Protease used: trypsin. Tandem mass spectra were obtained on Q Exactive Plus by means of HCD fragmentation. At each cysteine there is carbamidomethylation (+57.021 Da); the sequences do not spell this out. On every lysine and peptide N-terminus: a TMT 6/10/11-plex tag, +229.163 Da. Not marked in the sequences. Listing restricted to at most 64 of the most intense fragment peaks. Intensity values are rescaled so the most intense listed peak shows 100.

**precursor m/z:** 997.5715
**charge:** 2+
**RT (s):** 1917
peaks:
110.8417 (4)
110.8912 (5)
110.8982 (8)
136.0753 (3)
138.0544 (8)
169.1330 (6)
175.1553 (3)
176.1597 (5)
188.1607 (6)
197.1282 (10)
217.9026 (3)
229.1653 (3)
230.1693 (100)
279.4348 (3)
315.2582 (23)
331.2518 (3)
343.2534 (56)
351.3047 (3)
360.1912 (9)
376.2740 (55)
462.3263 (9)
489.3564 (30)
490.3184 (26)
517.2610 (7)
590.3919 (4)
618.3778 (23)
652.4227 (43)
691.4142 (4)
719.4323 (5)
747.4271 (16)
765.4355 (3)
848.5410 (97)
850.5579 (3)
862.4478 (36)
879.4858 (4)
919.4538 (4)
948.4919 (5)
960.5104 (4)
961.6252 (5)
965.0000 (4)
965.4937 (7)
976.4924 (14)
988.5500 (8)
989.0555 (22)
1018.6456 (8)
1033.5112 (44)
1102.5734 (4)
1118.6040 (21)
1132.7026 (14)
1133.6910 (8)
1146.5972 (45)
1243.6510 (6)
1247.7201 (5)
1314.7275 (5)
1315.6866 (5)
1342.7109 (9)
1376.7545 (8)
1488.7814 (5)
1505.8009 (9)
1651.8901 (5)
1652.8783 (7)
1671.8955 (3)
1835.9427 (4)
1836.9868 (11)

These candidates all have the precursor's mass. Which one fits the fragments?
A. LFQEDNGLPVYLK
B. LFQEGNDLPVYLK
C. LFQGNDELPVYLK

A, sequence LFQEDNGLPVYLK. Counting the matched b and y ions gives 21 for A, 17 for B and 15 for C.

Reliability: high, 99%
Peak labels: 230.17 = cleaved tag; 848.54 = y_5; 343.25 = b_1; 376.27 = y_1; 1146.60 = b_8; 1033.51 = b_7; 652.42 = y_3; 862.45 = b_5; 489.36 = y_2; 490.32 = b_2; 315.26 = a_1; 618.38 = b_3; 989.06 = parent-NH3^2; 1118.60 = a_8; 747.43 = b_4; 976.49 = b_6; 1132.70 = y_8; 197.13 = internal-PV; 360.19 = internal-PVY; 462.33 = a_2; 1505.80 = b_11; 1342.71 = b_10; 1018.65 = y_7; 988.55 = parent-H2O^2; 1376.75 = y_10; 169.13 = internal-PV-CO; 1243.65 = b_9; 1247.72 = y_9; 948.49 = a_6; 1314.73 = a_10; 1651.89 = y_12; 961.63 = y_6; 590.39 = a_3; 136.08 = Y immonium